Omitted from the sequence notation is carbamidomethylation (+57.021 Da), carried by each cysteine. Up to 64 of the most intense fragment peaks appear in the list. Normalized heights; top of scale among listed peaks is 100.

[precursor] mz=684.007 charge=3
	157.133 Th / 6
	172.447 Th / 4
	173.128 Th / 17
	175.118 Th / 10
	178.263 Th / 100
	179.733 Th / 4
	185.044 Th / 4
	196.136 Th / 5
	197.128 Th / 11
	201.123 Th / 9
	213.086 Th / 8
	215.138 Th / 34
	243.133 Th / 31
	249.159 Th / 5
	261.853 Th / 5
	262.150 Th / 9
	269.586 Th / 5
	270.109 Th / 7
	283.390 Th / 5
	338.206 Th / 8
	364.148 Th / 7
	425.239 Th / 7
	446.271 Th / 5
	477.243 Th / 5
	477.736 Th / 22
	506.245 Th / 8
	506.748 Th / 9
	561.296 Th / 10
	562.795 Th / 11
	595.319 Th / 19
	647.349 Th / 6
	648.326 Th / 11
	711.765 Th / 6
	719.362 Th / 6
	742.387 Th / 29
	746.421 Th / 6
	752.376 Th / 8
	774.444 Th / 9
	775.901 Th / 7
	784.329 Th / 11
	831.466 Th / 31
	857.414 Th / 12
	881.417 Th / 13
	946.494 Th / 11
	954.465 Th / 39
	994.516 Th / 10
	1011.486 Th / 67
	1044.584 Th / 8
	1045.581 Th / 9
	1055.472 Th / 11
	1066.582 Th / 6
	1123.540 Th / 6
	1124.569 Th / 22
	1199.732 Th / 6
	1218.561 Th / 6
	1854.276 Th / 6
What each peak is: 173.128 [a2], 175.118 [y1], 201.123 [b2], 262.150 [y2], 561.296 [y5], 648.326 [y6], 719.362 [y7], 946.494 [y10], 1218.561 [b12]
Best candidate: TVTYEDPQAVGGLASALDSR (prob. 90%)
Modifications: none
Formula: C87H140N24O33
Calculated monoisotopic mass: 2049.0015 Da
Matched intensity: 12%
Bonds covered: 8 of 19
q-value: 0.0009
Looks chimeric with: ELLGPDFGYVTR (2+, m/z 683.85): 243.133 [b2], 595.319 [y5], 742.387 [y6], 857.414 [y7], 954.465 [y8], 1011.486 [y9], 1124.569 [y10]

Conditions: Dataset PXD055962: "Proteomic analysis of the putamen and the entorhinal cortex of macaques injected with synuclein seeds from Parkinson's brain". Conditions of this sample: organism: Papio (baboon). The protease here was trypsin. These are HCD spectra acquired on Orbitrap Fusion Lumos.